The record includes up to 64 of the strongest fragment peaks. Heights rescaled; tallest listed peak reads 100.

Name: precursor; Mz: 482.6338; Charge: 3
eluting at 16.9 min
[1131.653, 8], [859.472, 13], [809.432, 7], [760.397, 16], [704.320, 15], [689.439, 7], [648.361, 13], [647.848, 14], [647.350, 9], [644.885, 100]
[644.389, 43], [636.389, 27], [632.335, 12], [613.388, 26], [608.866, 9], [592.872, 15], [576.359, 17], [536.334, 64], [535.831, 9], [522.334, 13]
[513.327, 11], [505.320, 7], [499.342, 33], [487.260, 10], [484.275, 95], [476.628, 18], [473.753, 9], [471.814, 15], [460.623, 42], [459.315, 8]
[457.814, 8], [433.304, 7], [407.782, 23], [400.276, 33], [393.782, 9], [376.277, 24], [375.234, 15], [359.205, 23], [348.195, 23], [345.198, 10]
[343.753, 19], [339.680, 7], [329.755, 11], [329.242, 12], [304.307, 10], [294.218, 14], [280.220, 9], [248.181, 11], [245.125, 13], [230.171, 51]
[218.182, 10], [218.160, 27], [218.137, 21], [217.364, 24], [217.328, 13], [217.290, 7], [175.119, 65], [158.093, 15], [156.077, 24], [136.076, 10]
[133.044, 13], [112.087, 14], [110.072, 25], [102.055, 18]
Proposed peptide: [+229.1629]-K[+229.1629]VQQELSR, 0.99
Mods: a TMT 6/10/11-plex tag on the N-terminus and a TMT 6/10/11-plex tag on K1
Chemical formula: C57[13C]8H114N16[15N]2O18
Calculated monoisotopic mass: 1444.8768 Da
Share of listed intensity explained: 34%
Protein match: Glutathione synthetase (Gss, P46413)
Location: 306-313
Species: Rattus norvegicus
Precursor neutral mass: 1444.880 Da
Residues the ladder does not order: none
Matched peaks:
* 102.055 = Imm-E
* 112.087 = Imm-R-NH3
* 158.093 = y1-NH3
* 175.119 = y1
* 230.171 = tag ion
* 245.125 = y2-NH3
* 294.218 = b1^2
* 343.753 = b2^2
* 375.234 = y3
* 407.782 = b3^2
* 471.814 = b4^2
* 476.628 = precursor-H2O^3
* 487.260 = y4-NH3
* 536.334 = b5^2
* 592.872 = b6^2
* 632.335 = y5
* 636.389 = b7^2
* 760.397 = y6
* 859.472 = y7
Likely interfering peptide: [+229.1629]-VAVNEGC[+57.0215]QPSR (3+), giving y3 359.205, b2 400.276, b3 499.342, b4 613.388, y6 704.320

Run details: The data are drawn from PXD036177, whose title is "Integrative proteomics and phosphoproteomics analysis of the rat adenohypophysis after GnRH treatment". The material is from Rattus norvegicus. Experimental condition: material: adenohypophysis; multiplexed conditions: negative control and GnRH (gonadorelin) treated. Digestion: trypsin. Instrument used: Q Exactive HF. Fragmentation used: HCD.